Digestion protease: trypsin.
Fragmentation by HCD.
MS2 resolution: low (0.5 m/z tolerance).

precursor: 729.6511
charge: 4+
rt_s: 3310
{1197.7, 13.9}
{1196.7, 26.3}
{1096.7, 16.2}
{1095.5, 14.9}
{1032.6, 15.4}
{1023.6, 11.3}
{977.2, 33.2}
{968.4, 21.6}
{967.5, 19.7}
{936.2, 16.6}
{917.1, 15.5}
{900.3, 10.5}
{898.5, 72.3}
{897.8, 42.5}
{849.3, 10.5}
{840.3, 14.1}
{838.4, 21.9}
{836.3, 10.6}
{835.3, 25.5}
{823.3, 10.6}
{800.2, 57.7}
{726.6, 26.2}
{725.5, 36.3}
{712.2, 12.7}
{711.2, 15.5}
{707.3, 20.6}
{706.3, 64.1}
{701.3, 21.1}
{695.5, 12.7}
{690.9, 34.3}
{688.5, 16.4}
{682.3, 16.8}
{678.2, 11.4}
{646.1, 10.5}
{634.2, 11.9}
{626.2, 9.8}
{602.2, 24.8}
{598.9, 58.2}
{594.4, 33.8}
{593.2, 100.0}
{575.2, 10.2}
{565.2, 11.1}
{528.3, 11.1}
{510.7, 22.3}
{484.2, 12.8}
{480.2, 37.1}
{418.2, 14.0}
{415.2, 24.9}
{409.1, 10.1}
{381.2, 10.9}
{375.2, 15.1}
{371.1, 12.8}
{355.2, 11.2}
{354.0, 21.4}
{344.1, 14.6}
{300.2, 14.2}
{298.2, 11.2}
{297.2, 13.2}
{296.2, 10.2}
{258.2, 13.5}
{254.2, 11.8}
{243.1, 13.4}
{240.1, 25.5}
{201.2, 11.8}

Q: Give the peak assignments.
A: b3 296.2, b6(2+) 297.2, y3 375.2, a4 381.2, b4 409.1, b8(2+) 418.2, b5 480.2, y8(2+) 484.2, b10(2+) 510.7, b6-H2O 575.2, b6 593.2, b6 13C 594.4, y10(2+) or y16(3+) 598.9, y5 602.2, y11(2+) 634.2, y12(2+) 690.9, y6 701.3, b7 706.3, b7 13C 707.3, y14(2+) 800.2, b8 835.3, b8 13C 836.3, y7 838.4, y15(2+) 849.3, y16(2+) 897.8, y8 967.5, y18(2+) 977.2, y9 1095.5, y10 1196.7, y10 13C 1197.7

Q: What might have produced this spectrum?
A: HGTIALIEQGTPVFALATQEHVNLSIR
Conf.: 0.99

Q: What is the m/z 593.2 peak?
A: At m/z 593.2 the ion is b6, which denotes the first 6 residues (HGTIAL), charge 1+.

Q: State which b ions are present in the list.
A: b3, b4, b5, b6, b7, b8 and b10.